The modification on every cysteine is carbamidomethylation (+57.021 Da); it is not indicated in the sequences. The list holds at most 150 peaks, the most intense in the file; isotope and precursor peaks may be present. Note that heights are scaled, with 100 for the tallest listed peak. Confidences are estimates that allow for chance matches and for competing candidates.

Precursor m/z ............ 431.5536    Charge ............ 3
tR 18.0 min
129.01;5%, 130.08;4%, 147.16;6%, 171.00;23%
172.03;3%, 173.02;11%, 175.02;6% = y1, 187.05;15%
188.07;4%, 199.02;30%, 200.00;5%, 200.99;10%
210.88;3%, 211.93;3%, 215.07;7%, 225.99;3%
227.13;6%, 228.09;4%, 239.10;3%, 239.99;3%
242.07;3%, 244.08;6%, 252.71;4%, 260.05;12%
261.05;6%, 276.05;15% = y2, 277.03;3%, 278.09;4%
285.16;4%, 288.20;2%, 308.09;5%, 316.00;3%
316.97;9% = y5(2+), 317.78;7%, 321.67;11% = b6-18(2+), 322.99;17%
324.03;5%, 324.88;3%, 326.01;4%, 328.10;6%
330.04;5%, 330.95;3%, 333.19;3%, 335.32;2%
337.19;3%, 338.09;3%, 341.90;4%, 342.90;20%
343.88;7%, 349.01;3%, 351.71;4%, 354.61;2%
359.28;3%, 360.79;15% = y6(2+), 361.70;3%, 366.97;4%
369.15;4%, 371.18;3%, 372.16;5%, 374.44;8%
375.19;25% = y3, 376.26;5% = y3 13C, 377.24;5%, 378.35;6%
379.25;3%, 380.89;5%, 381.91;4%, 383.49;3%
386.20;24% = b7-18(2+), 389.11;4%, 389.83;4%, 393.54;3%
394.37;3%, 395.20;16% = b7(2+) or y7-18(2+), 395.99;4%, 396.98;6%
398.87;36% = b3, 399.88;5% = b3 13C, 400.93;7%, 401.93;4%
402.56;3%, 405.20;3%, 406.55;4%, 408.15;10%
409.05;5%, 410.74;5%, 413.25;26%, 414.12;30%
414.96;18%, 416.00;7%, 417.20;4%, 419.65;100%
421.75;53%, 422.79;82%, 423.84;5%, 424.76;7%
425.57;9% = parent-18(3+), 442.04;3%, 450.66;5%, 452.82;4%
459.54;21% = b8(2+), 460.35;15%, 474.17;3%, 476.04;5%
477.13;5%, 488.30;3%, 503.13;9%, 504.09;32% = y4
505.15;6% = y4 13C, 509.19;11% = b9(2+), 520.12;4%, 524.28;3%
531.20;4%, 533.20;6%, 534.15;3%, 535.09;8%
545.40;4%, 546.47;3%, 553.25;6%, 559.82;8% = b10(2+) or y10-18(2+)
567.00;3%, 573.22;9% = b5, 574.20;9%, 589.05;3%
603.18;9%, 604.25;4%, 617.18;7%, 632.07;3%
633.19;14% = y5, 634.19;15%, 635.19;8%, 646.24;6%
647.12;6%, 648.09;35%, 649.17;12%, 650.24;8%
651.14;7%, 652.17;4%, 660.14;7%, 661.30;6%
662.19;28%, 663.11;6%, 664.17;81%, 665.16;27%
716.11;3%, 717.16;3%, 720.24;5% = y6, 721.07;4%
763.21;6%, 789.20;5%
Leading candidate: RLESSSEEVTR, probability 99%
PTMs: none | Molecular formula: C51H89N17O22 | Calculated monoisotopic mass: 1291.6368 Da | Precursor error: +1.7 ppm | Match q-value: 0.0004

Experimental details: Enzymatic digestion was performed using trypsin. The data were collected using CID fragmentation. Fragment tolerance: 0.5 m/z.